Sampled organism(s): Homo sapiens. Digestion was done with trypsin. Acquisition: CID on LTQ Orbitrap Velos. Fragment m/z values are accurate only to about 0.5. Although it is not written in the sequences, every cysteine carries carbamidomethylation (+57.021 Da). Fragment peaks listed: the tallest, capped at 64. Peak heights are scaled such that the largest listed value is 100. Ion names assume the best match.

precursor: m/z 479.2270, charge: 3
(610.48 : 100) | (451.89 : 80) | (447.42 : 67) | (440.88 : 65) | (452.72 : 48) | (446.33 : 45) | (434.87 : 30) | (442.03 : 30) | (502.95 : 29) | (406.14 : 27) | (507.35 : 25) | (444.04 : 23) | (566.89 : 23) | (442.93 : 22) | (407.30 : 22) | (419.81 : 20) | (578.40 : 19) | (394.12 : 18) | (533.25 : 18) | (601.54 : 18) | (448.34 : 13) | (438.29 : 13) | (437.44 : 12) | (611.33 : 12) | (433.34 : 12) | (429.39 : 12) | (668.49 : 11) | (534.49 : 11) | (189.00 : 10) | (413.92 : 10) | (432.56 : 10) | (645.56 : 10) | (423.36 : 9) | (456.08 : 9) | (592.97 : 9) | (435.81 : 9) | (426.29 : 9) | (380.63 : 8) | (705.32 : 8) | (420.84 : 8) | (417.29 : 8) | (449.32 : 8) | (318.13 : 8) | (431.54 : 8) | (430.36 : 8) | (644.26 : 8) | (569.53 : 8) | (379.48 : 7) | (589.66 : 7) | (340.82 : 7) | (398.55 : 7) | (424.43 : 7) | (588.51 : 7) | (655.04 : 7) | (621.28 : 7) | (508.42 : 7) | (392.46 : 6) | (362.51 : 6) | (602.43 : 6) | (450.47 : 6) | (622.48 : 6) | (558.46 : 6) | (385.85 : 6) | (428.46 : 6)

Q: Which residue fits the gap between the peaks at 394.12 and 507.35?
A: Measured gap 113.23 versus residue mass 113.08: a match to leucine or isoleucine (L/I).

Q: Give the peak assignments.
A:
394.12,y3
507.35,y4
644.26,y5
502.95,y8 2+
566.89,y9 2+
610.48,y10 2+
440.88,y11 3+
645.56,b11 2+
189.00,a2
508.42,y4 iso1

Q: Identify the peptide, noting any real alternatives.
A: DTSKVM[+15.9949]NHICSK, 0.99

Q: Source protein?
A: Afamin (AFM, P43652), residues 280 to 291.

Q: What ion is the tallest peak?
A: At m/z 610.48 the ion is y10 2+, which denotes the last 10 residues (SKVMNHICSK), charge 2+.